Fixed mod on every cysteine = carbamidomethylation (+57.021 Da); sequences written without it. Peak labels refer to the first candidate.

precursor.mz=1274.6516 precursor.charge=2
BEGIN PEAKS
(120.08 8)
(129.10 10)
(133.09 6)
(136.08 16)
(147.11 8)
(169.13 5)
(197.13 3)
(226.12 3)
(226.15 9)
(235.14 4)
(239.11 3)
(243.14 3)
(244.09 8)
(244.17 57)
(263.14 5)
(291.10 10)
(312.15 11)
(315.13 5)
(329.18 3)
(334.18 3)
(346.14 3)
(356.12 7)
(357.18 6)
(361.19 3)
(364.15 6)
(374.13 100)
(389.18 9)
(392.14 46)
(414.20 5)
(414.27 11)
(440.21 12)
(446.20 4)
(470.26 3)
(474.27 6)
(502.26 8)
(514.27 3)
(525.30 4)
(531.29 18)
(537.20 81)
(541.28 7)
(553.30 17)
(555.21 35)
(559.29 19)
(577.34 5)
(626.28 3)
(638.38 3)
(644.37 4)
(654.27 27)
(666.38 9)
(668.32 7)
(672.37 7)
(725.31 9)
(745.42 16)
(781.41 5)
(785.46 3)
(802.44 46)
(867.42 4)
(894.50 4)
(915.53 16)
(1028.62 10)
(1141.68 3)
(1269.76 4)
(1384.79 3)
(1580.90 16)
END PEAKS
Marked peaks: b(3)-18 at 374.13 | b(4)-18 at 537.20 | y(2) at 244.17 | y(8) at 802.44 | b(3) at 392.14 | b(4) at 555.21 | b(5) at 654.27 | internal-PVDQL at 553.30 | y(15) at 1580.90 | y(9) at 915.53 | y(7) at 745.42 | Imm-Y at 136.08 | internal-QDPV at 440.21 | y(4) at 414.27 | internal-DPV at 312.15 | b(2) at 291.10 | y(10) at 1028.62 | y(1)-18 at 129.10 | internal-PVDQLL at 666.38 | internal-GPAY at 389.18 | y(2)-18 at 226.15 | b(6) at 725.31 | Imm-F at 120.08 | internal-QD at 244.09 | y(1) at 147.11 | internal-PAYGI at 502.26 | internal-DQL at 357.18 | a(3) at 364.15 | y(5) at 577.34 | internal-YV at 263.14 | internal-AQD at 315.13 | internal-PV-28 at 169.13 | internal-YV-28 at 235.14 | y(12) at 1269.76 | internal-PV at 197.13 | y(13) at 1384.79 | internal-DQLL at 470.26 | internal-YVA at 334.18 | internal-GPA at 226.12 | y(11) at 1141.68 | a(5) at 626.28
Ranked matches:
1. (+27.99)-DFTYVAQDPVDQLLLGPAYGIPK, probability 90%
PTMs: formylation on the N-terminus
Elemental formula: C119H178N26O36
Precursor mass error: -0.4 ppm
Intensity explained: 84%
Backbone bonds with an ion: 17 of 22
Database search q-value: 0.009
Order taken from the database: D1-F2, Q7-D8, P9-V10, P17-A18, G20-I21

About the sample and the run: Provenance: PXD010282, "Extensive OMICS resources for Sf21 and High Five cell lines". The study's record names Spodoptera frugiperda and Trichoplusia ni. The sample: strain: Sf21; material: cells; extract: tryptic peptides, high pH reversed-phase prefractionated; method: MaxQuant Andromeda peak list, HCD FTMS. The protease here was trypsin. Fragment m/z values are singly charged equivalents where a charge could be assigned, and as recorded otherwise.